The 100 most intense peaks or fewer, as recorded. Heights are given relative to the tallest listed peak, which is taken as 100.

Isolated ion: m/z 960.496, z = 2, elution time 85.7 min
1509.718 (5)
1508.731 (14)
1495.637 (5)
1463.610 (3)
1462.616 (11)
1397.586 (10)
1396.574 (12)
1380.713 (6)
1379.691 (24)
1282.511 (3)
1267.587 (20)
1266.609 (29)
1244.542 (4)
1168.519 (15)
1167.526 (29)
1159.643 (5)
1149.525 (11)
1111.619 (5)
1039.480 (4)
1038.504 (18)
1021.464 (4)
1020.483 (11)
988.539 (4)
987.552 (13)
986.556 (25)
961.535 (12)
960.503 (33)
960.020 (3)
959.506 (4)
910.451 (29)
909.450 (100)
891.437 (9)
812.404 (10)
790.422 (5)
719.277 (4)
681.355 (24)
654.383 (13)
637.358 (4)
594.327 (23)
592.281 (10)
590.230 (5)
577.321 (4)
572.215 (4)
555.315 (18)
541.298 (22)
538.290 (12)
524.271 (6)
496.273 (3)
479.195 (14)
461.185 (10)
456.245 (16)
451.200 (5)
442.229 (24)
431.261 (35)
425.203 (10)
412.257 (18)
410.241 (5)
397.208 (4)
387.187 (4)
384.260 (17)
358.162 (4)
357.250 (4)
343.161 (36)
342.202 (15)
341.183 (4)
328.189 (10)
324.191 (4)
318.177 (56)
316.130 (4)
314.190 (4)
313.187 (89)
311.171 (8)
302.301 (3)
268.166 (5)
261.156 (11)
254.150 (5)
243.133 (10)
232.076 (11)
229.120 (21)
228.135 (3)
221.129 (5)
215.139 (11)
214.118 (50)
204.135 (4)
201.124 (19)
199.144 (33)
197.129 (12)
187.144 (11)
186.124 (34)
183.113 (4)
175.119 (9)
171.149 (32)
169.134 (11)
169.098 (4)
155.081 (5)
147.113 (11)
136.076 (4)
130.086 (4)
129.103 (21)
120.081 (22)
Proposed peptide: VVNVEIVEEPMSYIGGGK (confident, 99%)
PTMs: none; Theoretical neutral mass: 1918.9710 Da; Precursor neutral mass: 1918.977 Da; Order not shown by the fragments: none
Peak identities: y9 at 909.450 | b3 at 313.187 | y4 at 318.177 | internal VN at 214.118 | internal NVE at 343.161 | y5 at 431.261 | y2-H2O at 186.124 | b2 at 199.144 | a2 at 171.149 | y12 at 1266.609 | y11 at 1167.526 | y9 M+1 at 910.451 | y13 at 1379.691 | y7 at 681.355 | internal VNVE at 442.229 | y6 at 594.327 | b5 at 541.298 | y1-H2O at 129.103 | internal VE at 229.120 | internal VE-CO at 201.124 | b4 at 412.257 | y10 at 1038.504 | a4 at 384.260 | internal NVEI at 456.245 | internal VEI at 342.202 | y11 M+1 at 1168.519 | y14 at 1508.731 | internal PMSY at 479.195 | b6 at 654.383 | y1 at 147.113 | y11-H2O at 1149.525 | y3 at 261.156 | y10-H2O at 1020.483 | internal EI-CO at 215.139 | internal PMSYI at 592.281 | internal EI at 243.133 | y8 at 812.404 | y9-H2O at 891.437 | b5-NH3 at 524.271 | internal VEE at 358.162 | b6-NH3 at 637.358 | internal PMS at 316.130 | Imm-Y at 136.076 | internal VEI-H2O at 324.191 | b3 M+1 at 314.190 | y1-NH3 at 130.086 | y10-NH3 at 1021.464 | y2 at 204.135 | internal IGG at 228.135

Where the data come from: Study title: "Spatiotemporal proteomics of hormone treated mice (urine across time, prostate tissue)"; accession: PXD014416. Organism of origin: Mus musculus. Conditions of this sample: material: prostate; treatment: untreated; time: 8 weeks. The proteins underwent trypsin digestion. Instrument: Q Exactive; fragmentation: HCD.